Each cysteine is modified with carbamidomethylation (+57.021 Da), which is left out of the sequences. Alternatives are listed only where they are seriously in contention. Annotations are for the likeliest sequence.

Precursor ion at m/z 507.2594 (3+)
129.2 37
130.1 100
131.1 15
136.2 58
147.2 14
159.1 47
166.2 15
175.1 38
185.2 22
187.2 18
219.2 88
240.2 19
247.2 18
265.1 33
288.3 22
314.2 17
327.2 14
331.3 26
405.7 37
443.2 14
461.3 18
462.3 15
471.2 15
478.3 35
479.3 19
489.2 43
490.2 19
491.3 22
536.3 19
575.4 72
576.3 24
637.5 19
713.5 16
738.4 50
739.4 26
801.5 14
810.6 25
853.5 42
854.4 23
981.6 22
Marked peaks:
y(1) +R 175.1
y(3) +GV 331.3
y(3)^2 166.2
y(4) +F 478.3
y(5) +P 575.4
y(5)^2 288.3
y(6) +Y 738.4
y(7) +D 853.5
y(8) +K 981.6
y(8)^2 491.3
y(10)^2 +YE 637.5
b(2) +FV 247.2
y(3)-NH3 314.2
y(4)-NH3 461.3
a(2) 219.2
immonium Y 136.2
y(5) isotope 576.3
y(6) isotope 739.4
y(7) isotope 854.4
Candidate sequences:
1. FVYEKDYPFGVR (confidence 0.99)
Elemental formula: C74H102N16O19 | Precursor mass error: +3.7 ppm | Intensity explained: 53% | Bonds covered: 8 of 11 | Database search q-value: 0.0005 | Source protein: Uncharacterized protein (Tb04.2H8.690, Q583Y4) | Location: 346-357 | Neutral mass: 1518.756 Da

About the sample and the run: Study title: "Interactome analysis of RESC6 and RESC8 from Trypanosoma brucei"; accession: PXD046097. The sample comes from Trypanosoma brucei. Experimental condition: strain: procyclic form 29-13; material: mitochondrial extract; extract: streptavidin pulldown of biotinylated proteins; genotype: RESC6-TurboID, RESC14 RNAi. The enzyme used for digestion was trypsin. Precursors were fragmented using HCD; instrument: Orbitrap Fusion Lumos. Fragment m/z values are accurate only to about 0.5.